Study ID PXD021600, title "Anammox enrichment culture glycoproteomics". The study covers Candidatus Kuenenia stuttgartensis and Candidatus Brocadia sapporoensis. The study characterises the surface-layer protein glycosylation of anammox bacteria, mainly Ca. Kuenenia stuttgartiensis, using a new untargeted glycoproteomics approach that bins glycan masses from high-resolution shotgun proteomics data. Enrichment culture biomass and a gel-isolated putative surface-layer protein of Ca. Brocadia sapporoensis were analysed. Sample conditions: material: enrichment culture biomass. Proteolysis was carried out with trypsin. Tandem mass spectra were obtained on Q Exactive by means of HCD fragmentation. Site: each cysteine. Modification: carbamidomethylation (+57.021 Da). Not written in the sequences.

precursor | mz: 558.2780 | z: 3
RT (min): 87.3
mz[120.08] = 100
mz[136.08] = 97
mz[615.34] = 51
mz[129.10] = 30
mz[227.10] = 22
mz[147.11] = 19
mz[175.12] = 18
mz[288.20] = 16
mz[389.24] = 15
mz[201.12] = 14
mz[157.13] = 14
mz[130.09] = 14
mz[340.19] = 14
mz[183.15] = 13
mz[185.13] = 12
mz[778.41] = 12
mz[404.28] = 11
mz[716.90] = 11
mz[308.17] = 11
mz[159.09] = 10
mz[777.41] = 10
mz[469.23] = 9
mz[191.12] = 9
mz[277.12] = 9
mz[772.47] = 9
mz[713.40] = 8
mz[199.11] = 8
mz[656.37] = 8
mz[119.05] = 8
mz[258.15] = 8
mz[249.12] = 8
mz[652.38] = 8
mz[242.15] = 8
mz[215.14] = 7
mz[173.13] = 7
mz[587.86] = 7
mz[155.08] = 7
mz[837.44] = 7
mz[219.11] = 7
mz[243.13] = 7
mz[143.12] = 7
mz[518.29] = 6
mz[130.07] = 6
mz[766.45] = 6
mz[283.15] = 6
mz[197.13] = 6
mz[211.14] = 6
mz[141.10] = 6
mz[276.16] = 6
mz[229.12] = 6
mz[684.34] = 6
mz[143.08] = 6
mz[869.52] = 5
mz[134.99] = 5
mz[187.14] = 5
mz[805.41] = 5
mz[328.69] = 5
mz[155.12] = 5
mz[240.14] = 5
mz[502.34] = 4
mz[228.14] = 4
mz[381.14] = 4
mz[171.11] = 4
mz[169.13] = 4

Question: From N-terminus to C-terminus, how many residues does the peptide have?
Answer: Residues: 14.

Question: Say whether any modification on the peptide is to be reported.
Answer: None.

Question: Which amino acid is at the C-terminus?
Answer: K, lysine.

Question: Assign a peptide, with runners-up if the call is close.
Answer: IAFEEGTFYPELEK
ID confidence: very high, 99%

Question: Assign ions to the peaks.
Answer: 147.11 y1; 276.16 y2; 389.24 y3; 518.29 y4; 615.34 y5; 308.17 y5++; 778.41 y6; 185.13 b2; 129.10 y1-H2O; 130.09 y1-NH3; 258.15 y2-H2O; 157.13 a2; 191.12 int. AF-CO; 199.11 int. PE-CO; 215.14 int. EL-CO; 219.11 int. AF; 227.10 int. PE; 243.13 int. EL; 249.12 int. TF; 277.12 int. FE; 340.19 int. PEL; 469.23 int. PELE; 120.08 imm. F; 136.08 imm. Y

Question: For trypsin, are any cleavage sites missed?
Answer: It has none.

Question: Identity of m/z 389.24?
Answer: The peak at m/z 389.24 is assigned to y3, which represents the last 3 residues (LEK), charge 1+.

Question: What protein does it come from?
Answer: Hemerythrin-like domain-containing protein (KsCSTR_33310, Q1Q4G9, Kuenenia stuttgartiensis), residues 116 to 129.